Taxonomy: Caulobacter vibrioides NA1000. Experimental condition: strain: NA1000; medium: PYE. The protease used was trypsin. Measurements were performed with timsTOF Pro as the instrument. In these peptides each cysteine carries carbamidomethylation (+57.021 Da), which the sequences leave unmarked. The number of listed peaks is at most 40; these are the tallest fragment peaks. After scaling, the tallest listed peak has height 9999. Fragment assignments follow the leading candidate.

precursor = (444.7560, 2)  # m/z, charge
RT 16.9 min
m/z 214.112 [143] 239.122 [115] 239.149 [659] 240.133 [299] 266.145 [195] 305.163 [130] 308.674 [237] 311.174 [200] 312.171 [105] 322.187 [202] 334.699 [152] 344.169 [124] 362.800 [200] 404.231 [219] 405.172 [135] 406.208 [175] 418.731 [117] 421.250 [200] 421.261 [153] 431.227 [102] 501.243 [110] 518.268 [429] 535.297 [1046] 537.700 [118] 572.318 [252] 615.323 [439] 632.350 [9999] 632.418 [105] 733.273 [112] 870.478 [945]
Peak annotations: b2-H2O+ = 239.149; b2-NH3+ = 240.133; y2-NH3+ = 305.163; PNV internal = 311.174; y2+ = 322.187; y3-NH3+ = 404.231; y3+ = 421.261; y4-NH3+ = 518.268; y4+ = 535.297; y5-NH3+ = 615.323; y5+ = 632.350
Proposed peptide: QKPNVFR (confidence 99%)
Elemental formula: C40H65N13O10
Mass error: -0.3 ppm
Matched intensity: 79%
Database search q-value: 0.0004
From protein: Tryptophan synthase beta chain (trpB, P12290)
Residues: 154-160
Neutral mass: 887.497 Da